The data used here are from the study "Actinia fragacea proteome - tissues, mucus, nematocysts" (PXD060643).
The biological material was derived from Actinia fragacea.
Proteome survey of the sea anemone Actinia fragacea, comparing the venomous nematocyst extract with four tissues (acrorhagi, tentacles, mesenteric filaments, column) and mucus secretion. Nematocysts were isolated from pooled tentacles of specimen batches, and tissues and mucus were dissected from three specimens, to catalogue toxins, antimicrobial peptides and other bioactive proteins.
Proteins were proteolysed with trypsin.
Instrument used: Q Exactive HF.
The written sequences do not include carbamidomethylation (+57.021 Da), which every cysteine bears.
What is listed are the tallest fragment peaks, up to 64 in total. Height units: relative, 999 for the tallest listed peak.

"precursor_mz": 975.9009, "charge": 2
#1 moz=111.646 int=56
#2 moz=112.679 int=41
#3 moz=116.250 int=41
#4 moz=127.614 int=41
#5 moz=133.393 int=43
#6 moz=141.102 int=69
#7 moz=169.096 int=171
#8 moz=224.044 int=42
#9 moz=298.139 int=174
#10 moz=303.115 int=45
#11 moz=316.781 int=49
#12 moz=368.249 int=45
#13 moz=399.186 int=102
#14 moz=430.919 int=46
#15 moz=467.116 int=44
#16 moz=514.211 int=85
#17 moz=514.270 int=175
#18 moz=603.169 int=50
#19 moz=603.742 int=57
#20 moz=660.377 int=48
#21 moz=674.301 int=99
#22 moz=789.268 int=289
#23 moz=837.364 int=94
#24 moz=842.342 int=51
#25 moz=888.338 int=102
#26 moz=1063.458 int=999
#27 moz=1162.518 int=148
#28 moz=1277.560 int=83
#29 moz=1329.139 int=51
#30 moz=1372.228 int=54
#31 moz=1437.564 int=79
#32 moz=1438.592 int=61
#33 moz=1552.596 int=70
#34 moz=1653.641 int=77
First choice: PAETDCDVPEYCPGNAR [0.99]
Molecular formula: C79H119N23O31S2
Mass error: -0.6 ppm
Intensity explained: 74%
Cleavages seen: 10 of 16
Protein: Disintegrin and metalloproteinase domain-containing protein 12-like (LOC116286608, A0A6P8H0X6)
Residues: 358-374
Neutral mass: 1949.787 Da
Order not shown by the fragments: P1-A2, P9-E10, P13-R17
Assignments:
514.270	y5
674.301	y6
837.364	y7
1063.458	y9
1162.518	y10
1277.560	y11
1552.596	y13
1653.641	y14
169.096	b2
298.139	b3
399.186	b4
514.211	b5
789.268	b7
888.338	b8
141.102	a2